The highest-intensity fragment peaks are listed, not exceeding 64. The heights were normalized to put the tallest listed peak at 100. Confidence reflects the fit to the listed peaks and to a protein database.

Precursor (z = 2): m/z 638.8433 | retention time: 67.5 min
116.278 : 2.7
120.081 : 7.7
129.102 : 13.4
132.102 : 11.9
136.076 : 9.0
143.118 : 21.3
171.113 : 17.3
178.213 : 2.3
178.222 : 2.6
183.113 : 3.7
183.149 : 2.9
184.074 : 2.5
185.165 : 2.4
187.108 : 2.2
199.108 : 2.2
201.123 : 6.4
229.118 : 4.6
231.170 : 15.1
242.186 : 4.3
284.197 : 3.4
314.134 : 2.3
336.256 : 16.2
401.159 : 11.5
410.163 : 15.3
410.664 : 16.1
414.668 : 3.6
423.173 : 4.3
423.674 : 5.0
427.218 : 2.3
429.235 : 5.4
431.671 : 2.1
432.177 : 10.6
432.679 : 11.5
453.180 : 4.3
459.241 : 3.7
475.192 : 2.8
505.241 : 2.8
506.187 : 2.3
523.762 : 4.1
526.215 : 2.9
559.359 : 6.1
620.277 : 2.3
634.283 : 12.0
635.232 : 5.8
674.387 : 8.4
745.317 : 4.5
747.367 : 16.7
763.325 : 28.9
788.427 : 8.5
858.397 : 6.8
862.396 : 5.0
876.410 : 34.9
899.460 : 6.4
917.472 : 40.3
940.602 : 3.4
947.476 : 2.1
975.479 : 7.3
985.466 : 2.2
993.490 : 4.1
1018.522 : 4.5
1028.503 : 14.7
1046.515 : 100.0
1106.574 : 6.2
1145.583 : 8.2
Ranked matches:
1. AVIKFDGGEEVL (confidence 99%)
Elemental formula: C58H93N13O19 | Calculated monoisotopic mass: 1275.6711 Da | Precursor error: +0.8 ppm | Intensity explained: 52% | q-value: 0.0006 | Measured neutral mass: 1275.672 Da | Residues the ladder does not order: A1-V2, K4-F5
Fragment annotation:
116.278 : 2.7 (unassigned)
120.081 : 7.7 (F immonium)
129.102 : 13.4 (unassigned)
132.102 : 11.9 (y1)
136.076 : 9.0 (unassigned)
143.118 : 21.3 (a2)
171.113 : 17.3 (b2)
178.213 : 2.3 (unassigned)
178.222 : 2.6 (unassigned)
183.113 : 3.7 (unassigned)
183.149 : 2.9 (unassigned)
184.074 : 2.5 (unassigned)
185.165 : 2.4 (unassigned)
187.108 : 2.2 (unassigned)
199.108 : 2.2 (unassigned)
201.123 : 6.4 (internal EV-CO)
229.118 : 4.6 (internal EV)
231.170 : 15.1 (y2)
242.186 : 4.3 (internal IK)
284.197 : 3.4 (b3)
314.134 : 2.3 (unassigned)
336.256 : 16.2 (unassigned)
401.159 : 11.5 (unassigned)
410.163 : 15.3 (unassigned)
410.664 : 16.1 (unassigned)
414.668 : 3.6 (unassigned)
423.173 : 4.3 (unassigned)
423.674 : 5.0 (unassigned)
427.218 : 2.3 (unassigned)
429.235 : 5.4 (unassigned)
431.671 : 2.1 (unassigned)
432.177 : 10.6 (unassigned)
432.679 : 11.5 (unassigned)
453.180 : 4.3 (unassigned)
459.241 : 3.7 (b9++)
475.192 : 2.8 (unassigned)
505.241 : 2.8 (unassigned)
506.187 : 2.3 (unassigned)
523.762 : 4.1 (b10++)
526.215 : 2.9 (unassigned)
559.359 : 6.1 (b5)
620.277 : 2.3 (unassigned)
634.283 : 12.0 (unassigned)
635.232 : 5.8 (unassigned)
674.387 : 8.4 (b6)
745.317 : 4.5 (unassigned)
747.367 : 16.7 (unassigned)
763.325 : 28.9 (unassigned)
788.427 : 8.5 (b8)
858.397 : 6.8 (unassigned)
862.396 : 5.0 (unassigned)
876.410 : 34.9 (unassigned)
899.460 : 6.4 (b9-H2O)
917.472 : 40.3 (b9)
940.602 : 3.4 (unassigned)
947.476 : 2.1 (unassigned)
975.479 : 7.3 (y9-H2O)
985.466 : 2.2 (unassigned)
993.490 : 4.1 (y9)
1018.522 : 4.5 (a10)
1028.503 : 14.7 (b10-H2O)
1046.515 : 100.0 (b10)
1106.574 : 6.2 (y10)
1145.583 : 8.2 (b11)

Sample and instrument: Species: Homo sapiens. Sample details: extract: HLA-I bound peptides (immunoprecipitation). The workflow contained no protease digestion step. How were the spectra acquired? On Orbitrap Fusion Lumos, using HCD.